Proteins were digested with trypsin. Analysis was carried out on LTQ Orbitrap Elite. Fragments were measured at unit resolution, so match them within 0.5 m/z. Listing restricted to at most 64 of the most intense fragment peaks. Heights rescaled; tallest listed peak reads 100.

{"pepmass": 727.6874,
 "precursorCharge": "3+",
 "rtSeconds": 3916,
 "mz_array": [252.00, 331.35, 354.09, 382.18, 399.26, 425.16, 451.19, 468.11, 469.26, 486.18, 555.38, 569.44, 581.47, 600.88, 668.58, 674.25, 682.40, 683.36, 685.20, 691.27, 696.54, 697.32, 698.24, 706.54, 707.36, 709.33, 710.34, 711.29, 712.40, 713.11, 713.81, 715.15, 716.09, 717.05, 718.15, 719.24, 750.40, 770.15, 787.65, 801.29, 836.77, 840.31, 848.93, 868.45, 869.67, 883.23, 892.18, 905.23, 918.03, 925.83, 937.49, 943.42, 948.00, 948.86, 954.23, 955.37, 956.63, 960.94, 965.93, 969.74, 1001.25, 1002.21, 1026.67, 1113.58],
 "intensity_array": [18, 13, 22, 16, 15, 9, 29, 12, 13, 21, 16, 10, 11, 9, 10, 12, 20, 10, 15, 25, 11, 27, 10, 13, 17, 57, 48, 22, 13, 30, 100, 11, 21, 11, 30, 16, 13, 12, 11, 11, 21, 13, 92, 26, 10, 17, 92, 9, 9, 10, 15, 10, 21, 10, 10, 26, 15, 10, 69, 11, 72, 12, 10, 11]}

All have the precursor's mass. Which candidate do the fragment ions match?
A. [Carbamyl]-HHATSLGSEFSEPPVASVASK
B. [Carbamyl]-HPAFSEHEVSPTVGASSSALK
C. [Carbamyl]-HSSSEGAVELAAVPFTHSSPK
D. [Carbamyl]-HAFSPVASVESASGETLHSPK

D, peptide [Carbamyl]-HAFSPVASVESASGETLHSPK.

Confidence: strong
Fragment ions: [(331.35, "y3+"), (581.47, "y5+"), (868.45, "y8+"), (955.37, "y9+"), (1026.67, "y10+"), (1113.58, "y11+"), (715.15, "y14++"), (892.18, "y18++"), (965.93, "y19++"), (1001.25, "y20++"), (252.00, "b2+"), (399.26, "b3+"), (486.18, "b4+"), (840.31, "b8+"), (925.83, "b18++"), (969.74, "b19++"), (451.19, "y4-NH3+"), (937.49, "y9-H2O+"), (569.44, "b11-H2O++"), (468.11, "y4+ or b4-H2O+"), (682.40, "y6+ or b6+"), (750.40, "y15++ or b15++")]